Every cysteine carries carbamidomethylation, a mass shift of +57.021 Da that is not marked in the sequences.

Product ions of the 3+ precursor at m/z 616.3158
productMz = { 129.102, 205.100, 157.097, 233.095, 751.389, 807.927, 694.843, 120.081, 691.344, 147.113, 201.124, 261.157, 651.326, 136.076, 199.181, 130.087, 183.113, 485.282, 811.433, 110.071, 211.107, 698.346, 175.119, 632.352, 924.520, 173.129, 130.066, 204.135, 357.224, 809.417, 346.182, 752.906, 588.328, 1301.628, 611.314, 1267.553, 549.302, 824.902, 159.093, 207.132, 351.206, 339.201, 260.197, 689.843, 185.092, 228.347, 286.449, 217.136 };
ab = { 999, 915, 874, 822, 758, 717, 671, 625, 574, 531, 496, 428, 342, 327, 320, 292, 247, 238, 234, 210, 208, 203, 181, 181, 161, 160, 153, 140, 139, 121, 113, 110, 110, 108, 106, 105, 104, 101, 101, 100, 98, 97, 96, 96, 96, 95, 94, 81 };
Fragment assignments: 147.113 y1; 204.135 y2; 261.157 y3; 691.344 y7; 1301.628 y12; 651.326 y12^2; 694.843 y13^2; 751.389 y14^2; 807.927 y15^2; 233.095 b2; 346.182 b3; 129.102 y1-H2O; 130.087 y1-NH3; 205.100 a2; 157.097 int. SP-CO; 173.129 int. IS-CO; 183.113 int. IS-H2O; 185.092 int. SP; 201.124 int. IS; 611.314 int. PERLD; 120.081 imm F
Ranking:
- TMIISPERLDPFADGGK	very strong
PTMs: none
Mass error: -2.1 ppm
Cleavages seen: 8 of 16
Neutral mass: 1845.926 Da

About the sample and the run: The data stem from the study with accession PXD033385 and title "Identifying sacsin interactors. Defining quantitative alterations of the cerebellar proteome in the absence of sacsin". Organisms in this study: Homo sapiens and Mus musculus. Experimental condition: strain: C57BL/6; material: cerebellum; genotype: Sacs knockout; extract: whole tissue lysate (8 M urea); method: Orbitrap Exploris 480. The digesting enzyme was trypsin. These are HCD spectra.